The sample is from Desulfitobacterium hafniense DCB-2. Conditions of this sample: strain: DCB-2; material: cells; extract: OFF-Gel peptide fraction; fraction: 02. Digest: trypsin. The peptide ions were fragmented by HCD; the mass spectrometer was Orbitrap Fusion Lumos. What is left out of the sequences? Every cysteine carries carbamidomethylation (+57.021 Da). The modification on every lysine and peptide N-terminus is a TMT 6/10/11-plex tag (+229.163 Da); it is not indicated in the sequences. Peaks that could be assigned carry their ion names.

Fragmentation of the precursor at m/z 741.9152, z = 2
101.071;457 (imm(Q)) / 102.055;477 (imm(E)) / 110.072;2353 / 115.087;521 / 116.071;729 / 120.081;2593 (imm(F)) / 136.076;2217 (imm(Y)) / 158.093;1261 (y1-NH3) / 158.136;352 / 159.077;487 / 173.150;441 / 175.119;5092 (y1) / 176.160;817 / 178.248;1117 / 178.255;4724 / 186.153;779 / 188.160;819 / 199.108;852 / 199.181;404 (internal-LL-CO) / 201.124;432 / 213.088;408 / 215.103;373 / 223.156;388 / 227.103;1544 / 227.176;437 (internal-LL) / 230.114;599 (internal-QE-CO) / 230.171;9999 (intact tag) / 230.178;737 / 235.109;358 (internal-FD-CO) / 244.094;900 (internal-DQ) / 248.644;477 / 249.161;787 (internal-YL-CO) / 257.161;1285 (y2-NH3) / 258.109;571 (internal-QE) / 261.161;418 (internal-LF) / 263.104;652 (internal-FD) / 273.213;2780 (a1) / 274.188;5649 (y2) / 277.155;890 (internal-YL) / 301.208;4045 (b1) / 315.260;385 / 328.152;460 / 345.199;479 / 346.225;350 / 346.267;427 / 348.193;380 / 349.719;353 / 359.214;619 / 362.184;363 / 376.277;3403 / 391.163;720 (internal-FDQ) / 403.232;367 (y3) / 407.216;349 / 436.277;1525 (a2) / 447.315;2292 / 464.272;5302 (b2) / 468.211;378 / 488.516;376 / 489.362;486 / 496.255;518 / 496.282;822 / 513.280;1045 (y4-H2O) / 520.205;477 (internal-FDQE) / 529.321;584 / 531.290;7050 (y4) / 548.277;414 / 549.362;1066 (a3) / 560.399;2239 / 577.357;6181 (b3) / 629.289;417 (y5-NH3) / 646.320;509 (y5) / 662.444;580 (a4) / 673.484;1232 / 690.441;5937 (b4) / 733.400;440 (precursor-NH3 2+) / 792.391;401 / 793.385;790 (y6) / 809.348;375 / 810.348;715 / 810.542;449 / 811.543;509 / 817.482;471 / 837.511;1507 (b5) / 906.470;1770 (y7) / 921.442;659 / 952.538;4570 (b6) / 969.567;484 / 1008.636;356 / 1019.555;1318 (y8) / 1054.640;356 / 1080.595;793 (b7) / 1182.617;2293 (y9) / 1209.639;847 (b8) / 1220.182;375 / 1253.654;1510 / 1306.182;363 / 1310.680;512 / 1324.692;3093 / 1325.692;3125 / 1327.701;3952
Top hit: AYLLFDQEVR
Match confidence: very high, 99%
Alternative assignments: none in contention
Elemental formula: C66[13C]4H108N15[15N]O19; Error: +5.2 ppm; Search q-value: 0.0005; Observed mass: 1481.816 Da; Order taken from the database: none